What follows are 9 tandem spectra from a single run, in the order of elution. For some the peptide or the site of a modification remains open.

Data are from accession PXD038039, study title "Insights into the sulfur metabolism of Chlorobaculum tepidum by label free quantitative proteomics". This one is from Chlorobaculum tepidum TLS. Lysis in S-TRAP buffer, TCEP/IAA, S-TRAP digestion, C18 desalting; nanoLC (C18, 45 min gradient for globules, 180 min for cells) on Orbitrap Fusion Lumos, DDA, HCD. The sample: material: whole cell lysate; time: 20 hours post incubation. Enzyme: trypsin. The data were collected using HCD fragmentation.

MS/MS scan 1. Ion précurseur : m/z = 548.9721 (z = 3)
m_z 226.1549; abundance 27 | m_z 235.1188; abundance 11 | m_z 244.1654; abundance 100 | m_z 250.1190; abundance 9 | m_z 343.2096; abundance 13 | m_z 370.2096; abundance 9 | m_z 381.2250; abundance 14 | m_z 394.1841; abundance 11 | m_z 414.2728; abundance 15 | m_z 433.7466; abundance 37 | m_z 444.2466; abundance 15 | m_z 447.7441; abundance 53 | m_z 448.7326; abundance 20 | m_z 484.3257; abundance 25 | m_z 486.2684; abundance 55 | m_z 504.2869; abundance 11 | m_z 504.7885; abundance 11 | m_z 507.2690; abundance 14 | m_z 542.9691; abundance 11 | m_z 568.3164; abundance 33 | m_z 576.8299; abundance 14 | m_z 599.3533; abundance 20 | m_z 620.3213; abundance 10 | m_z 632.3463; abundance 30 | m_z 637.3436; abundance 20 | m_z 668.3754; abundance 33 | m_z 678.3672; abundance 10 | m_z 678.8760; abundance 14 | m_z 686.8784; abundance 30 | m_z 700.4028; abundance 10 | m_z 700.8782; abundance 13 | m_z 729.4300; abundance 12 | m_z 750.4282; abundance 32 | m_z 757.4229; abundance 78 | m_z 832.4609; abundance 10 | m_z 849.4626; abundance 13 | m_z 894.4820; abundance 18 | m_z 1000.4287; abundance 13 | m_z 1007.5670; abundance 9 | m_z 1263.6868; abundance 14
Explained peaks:
244.17 → y2
381.23 → y3
637.34 → y5
750.43 → y6
444.25 → y7++
486.27 → b4
599.35 → b5
700.40 → b6
757.42 → b7
894.48 → b8
447.74 → b8++
1007.57 → b9
504.29 → b9++
568.32 → b10++
1263.69 → b11
632.35 → b11++
700.88 → b12++
226.15 → y2-H2O
620.32 → y5-NH3
370.21 → b7-H2O++
729.43 → a7
542.97 → prec-NH3+++
235.12 → internal HP
394.18 → internal QQH
507.27 → internal HLQQ
504.79 → b9++ isotope
Best candidate: RITDLTGHLQQHPK via the M+1 peak - almost certain, 99%

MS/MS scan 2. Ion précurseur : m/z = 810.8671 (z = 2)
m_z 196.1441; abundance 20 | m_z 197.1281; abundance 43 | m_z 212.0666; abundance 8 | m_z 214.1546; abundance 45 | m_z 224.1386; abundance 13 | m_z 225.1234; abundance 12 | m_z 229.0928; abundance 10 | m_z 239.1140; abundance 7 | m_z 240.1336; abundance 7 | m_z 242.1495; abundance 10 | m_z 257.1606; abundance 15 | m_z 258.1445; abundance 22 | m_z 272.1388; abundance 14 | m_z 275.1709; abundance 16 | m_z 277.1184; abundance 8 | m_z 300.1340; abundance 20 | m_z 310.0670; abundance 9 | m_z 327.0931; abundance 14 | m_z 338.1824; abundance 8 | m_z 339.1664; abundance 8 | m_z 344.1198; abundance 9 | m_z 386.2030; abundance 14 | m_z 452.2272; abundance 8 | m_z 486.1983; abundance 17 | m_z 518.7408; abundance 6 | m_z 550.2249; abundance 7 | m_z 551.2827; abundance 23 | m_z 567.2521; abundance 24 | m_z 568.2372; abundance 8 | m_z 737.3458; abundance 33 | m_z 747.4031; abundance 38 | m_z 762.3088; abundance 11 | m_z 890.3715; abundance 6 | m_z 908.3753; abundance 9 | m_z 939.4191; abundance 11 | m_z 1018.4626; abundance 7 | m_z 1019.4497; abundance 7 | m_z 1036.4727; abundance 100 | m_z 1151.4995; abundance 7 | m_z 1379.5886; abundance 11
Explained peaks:
275.17 → y2
551.28 → y4
737.35 → y6
939.42 → y7
1036.47 → y8
518.74 → y8++
1151.50 → y9
1379.59 → y11
242.15 → b2
257.16 → y2-H2O
258.14 → y2-NH3
386.20 → y3-H2O
1018.46 → y8-H2O
1019.45 → y8-NH3
224.14 → b2-H2O
225.12 → b2-NH3
338.18 → b3-H2O
339.17 → b3-NH3
452.23 → b4-H2O
567.25 → b5-H2O
568.24 → b5-NH3
214.15 → a2
229.09 → internal NN
272.14 → internal PW[Oxidation]-CO
277.12 → internal EF
300.13 → internal PW[Oxidation]
344.12 → internal NND
486.20 → internal PW[Oxidation]GE
762.31 → internal PW[Oxidation]GEFE
Best candidate: QINNDPW[Oxidation]GEFEQK - more likely than not, 75%

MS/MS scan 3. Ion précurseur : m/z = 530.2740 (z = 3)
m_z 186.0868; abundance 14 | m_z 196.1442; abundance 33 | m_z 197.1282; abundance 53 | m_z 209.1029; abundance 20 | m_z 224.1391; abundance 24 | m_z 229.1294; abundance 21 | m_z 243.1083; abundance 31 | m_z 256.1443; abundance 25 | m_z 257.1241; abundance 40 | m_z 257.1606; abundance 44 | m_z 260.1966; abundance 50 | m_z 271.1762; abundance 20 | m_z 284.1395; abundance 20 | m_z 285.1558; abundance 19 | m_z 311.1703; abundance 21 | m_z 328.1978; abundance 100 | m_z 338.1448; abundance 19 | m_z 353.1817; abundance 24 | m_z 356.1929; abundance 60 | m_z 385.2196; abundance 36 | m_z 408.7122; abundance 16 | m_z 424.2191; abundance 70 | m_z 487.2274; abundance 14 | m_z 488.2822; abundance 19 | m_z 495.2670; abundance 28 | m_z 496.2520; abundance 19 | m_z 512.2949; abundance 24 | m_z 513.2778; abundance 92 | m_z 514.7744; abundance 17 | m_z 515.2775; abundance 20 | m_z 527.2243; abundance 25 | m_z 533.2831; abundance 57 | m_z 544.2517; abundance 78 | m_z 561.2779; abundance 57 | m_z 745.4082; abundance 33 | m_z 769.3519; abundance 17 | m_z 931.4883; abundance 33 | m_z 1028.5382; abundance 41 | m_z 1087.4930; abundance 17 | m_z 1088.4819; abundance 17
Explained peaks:
260.20 → y2
745.41 → y6
931.49 → y7
1028.54 → y8
514.77 → y8++
353.18 → b3
424.22 → b4
561.28 → b5
487.23 → b8++
1087.49 → b9
544.25 → b9++
224.14 → b2-H2O
533.28 → a5
527.22 → internal PWEN
769.35 → internal PWENIE
515.28 → y8++ isotope
Best candidate: QLE[Dehydrated]AHPWENIEIK - more likely than not, 80%

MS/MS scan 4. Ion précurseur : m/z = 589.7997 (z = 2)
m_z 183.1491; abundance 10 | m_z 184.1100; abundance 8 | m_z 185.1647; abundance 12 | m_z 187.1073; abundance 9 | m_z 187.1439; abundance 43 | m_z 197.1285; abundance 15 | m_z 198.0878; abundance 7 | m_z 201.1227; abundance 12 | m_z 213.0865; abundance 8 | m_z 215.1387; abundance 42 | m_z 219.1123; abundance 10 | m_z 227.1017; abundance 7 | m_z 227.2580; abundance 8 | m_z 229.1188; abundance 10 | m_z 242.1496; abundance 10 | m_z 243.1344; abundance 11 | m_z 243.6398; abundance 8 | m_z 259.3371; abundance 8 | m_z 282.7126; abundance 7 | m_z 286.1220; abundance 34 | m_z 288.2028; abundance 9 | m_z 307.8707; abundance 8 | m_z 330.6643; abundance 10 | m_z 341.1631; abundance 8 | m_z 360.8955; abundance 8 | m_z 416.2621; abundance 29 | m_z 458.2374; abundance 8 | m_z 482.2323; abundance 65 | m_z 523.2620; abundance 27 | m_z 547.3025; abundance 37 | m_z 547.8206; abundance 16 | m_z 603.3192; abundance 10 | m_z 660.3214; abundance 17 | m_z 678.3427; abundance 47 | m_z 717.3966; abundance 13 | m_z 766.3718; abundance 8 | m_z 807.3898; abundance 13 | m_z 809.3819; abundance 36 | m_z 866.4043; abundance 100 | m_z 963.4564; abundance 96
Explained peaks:
288.20 → y2
416.26 → y4
547.30 → y5
678.34 → y6
809.38 → y7
866.40 → y8
963.46 → y9
482.23 → y9++
215.14 → b2
197.13 → b2-H2O
187.14 → a2
242.15 → internal GAL
286.12 → internal PGM
Best candidate: ITPGMMMGALR via the M+1 peak - almost certain, 99%

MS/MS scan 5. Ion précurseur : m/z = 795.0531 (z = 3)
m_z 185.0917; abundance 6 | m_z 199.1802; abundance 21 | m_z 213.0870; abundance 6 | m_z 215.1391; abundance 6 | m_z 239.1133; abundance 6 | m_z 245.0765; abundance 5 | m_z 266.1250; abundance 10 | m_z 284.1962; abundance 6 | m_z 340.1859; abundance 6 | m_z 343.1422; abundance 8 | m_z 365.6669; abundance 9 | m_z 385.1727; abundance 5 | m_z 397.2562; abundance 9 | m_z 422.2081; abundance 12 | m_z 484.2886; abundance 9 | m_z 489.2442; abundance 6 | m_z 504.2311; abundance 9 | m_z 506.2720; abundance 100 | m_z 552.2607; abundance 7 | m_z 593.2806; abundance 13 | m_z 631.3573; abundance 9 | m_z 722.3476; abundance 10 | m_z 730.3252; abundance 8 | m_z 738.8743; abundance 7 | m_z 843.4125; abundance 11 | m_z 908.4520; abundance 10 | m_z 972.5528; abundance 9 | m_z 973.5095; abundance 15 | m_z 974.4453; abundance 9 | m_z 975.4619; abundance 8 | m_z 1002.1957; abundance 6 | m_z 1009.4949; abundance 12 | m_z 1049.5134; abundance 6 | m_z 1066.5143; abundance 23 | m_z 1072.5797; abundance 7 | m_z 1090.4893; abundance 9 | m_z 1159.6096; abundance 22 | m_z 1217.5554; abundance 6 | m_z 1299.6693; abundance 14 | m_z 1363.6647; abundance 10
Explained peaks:
506.27 → y4
722.35 → y6
908.45 → y8
1009.49 → y9
1066.51 → y10
266.13 → b2
504.23 → b4
730.33 → b6
365.67 → b6++
843.41 → b7
422.21 → b7++
974.45 → b8
489.24 → y4-NH3
385.17 → b3-H2O
593.28 → b10-H2O++
185.09 → internal PS
213.09 → internal DP
215.14 → internal TL
239.11 → internal HT
340.19 → internal PEI
Best candidate: HQHTPEIMQTLGTSVTDPSFR via the M+1 peak - highly likely, 85% or HQHTPEIMQ[Deamidated]TLGTSVTDPSFR - less likely, 10%

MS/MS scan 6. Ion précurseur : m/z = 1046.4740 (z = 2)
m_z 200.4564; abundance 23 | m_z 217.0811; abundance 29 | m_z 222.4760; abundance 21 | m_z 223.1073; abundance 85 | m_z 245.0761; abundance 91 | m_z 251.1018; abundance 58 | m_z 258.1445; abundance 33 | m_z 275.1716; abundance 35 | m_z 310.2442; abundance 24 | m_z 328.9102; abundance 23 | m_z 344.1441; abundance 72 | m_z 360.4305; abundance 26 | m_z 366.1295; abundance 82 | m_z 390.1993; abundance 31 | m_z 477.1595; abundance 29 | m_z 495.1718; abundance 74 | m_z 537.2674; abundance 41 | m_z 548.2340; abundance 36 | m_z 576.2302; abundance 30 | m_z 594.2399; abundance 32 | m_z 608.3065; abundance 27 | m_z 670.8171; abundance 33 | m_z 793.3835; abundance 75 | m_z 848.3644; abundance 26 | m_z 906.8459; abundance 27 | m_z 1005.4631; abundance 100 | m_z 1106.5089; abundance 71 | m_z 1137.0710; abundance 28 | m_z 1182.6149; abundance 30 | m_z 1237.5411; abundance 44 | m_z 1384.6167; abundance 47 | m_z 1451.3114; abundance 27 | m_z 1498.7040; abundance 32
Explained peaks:
275.17 → y2
390.20 → y3
537.27 → y4
608.31 → y5
793.38 → y7
1005.46 → y9
1106.51 → y10
1237.54 → y11
1384.62 → y12
251.10 → b2
366.13 → b3
495.17 → b4
594.24 → b5
258.14 → y2-NH3
477.16 → b4-H2O
576.23 → b5-H2O
223.11 → a2
217.08 → internal DE-CO
245.08 → internal DE
344.14 → internal DEV
Best candidate: SYDEVIFMTPDGQAFDQK via the M+1 peak - almost certain, 99%

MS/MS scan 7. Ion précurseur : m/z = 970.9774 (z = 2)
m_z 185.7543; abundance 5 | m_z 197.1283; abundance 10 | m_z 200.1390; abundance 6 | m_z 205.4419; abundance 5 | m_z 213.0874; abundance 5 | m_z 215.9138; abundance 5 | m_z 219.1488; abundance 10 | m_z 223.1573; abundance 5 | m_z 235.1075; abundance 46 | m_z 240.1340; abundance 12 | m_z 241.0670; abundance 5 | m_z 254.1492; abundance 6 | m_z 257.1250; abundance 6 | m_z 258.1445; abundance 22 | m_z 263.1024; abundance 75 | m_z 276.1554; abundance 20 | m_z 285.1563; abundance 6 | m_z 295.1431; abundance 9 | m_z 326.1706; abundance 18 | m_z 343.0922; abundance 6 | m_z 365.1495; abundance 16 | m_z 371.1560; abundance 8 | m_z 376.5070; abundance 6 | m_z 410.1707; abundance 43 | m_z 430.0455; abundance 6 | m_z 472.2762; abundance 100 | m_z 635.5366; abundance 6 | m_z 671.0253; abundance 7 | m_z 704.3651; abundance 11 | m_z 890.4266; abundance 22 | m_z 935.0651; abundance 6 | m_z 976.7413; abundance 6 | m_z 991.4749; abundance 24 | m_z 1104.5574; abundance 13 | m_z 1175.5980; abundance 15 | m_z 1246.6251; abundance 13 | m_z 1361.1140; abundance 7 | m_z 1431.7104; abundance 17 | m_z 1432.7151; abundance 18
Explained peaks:
276.16 → y2
472.28 → y4
704.37 → y6
890.43 → y8
991.47 → y9
1104.56 → y10
1175.60 → y11
1246.63 → y12
1431.71 → y14
263.10 → b2
410.17 → b3
258.14 → y2-H2O
235.11 → a2
197.13 → internal PV
257.13 → internal GQA
285.16 → internal VGQ
295.14 → internal FF
326.17 → internal PVE
1432.72 → y14 isotope
Best candidate: DFFVGQAALTGETMPVEK via the M+1 peak - almost certain, 99%

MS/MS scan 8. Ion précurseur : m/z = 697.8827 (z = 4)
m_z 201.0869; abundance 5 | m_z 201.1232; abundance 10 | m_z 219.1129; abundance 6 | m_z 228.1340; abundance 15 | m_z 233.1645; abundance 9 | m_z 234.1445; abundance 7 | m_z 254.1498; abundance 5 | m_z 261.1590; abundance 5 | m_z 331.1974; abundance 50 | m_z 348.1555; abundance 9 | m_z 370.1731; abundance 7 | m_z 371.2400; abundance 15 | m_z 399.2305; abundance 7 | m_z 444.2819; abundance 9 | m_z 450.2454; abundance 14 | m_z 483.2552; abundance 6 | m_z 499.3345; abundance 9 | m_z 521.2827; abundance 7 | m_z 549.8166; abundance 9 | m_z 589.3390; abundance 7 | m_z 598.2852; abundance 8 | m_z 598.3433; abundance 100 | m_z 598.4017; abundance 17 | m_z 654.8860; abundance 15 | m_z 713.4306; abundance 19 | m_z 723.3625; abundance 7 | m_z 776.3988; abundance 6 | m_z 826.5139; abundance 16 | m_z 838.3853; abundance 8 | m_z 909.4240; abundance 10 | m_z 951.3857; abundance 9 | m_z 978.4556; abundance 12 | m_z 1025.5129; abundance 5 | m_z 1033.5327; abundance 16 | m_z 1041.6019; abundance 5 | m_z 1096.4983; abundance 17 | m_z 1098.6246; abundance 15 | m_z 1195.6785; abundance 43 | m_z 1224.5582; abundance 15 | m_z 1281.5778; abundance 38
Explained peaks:
371.24 → y3
499.33 → y4
598.40 → y5
713.43 → y6
826.51 → y7
1041.60 → y9
1098.62 → y10
549.82 → y10++
1195.68 → y11
598.34 → y11++
399.23 → y11+++
654.89 → y12++
776.40 → b8
1033.53 → b11
589.34 → y11-H2O++
201.09 → internal EA
201.12 → internal TV
219.11 → internal AF
233.16 → internal FL-CO
261.16 → internal FL
348.16 → internal M[Oxidation]TV
370.17 → internal PGSQ
483.26 → internal PGSQI
598.29 → internal PGSQID
Best candidate: VKGGM[Oxidation]TVSLSGVEAFLPGSQIDVKPVR via the M+1 peak - highly likely, 90%

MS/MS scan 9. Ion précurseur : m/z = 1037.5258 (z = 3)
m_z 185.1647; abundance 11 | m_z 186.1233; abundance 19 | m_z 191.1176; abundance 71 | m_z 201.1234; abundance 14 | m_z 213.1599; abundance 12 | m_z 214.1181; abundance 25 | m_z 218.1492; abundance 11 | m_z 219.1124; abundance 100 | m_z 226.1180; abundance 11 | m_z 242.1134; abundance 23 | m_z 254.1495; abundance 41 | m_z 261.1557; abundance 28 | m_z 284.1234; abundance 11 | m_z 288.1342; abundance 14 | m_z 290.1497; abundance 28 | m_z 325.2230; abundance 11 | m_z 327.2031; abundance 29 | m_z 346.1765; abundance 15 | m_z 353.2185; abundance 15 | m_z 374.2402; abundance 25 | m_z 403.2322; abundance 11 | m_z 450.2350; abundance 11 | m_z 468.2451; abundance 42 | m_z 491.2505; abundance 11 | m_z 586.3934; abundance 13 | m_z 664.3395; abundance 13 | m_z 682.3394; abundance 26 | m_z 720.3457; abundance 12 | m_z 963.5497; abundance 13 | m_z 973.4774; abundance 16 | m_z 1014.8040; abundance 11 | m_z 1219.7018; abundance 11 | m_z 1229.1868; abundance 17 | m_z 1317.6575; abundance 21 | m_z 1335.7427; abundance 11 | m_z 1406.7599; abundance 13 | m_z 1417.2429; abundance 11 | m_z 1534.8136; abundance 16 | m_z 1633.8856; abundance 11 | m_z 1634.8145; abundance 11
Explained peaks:
261.16 → y2
374.24 → y3
586.39 → y5
963.55 → y8
1219.70 → y10
1534.81 → y13
1633.89 → y14
219.11 → b2
290.15 → b3
191.12 → a2
254.15 → internal PGV
327.20 → internal VIN
353.22 → internal PGVV
468.25 → internal PGVVD
491.25 → internal VYDL
Best candidate: AFASTPGVVDVDWMVEADQKVYDLVINK via the M+1 peak - highly likely, 90%